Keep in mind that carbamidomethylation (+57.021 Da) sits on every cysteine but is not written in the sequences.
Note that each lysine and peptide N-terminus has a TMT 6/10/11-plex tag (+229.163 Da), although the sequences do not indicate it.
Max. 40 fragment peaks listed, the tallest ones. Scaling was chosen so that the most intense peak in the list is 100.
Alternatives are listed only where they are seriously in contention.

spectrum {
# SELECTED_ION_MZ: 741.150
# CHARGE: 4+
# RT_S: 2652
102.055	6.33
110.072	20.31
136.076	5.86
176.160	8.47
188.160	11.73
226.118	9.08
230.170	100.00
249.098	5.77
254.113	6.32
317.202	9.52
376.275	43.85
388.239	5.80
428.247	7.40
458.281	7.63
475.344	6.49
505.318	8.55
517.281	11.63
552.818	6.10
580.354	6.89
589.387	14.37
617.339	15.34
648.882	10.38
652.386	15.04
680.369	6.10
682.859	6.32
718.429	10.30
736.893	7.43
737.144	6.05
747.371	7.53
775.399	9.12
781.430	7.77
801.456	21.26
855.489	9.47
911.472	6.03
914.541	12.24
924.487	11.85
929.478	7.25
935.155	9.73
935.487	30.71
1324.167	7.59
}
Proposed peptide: no peptide assigned
Neutral mass: 2960.571 Da

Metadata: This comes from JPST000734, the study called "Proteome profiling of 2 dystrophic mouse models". The specimen is from Mus musculus. Recorded for this sample: strain: C57BL/6 background; material: tibialis anterior muscle; health: mixed: healthy and Duchenne muscular dystrophy models; multiplexed genotypes: wild type, mdx, mdx52 (3 mice each); fraction: IEF fraction 66. Enzymatic digestion was performed using trypsin. MS2 spectra: HCD, acquired on Q Exactive.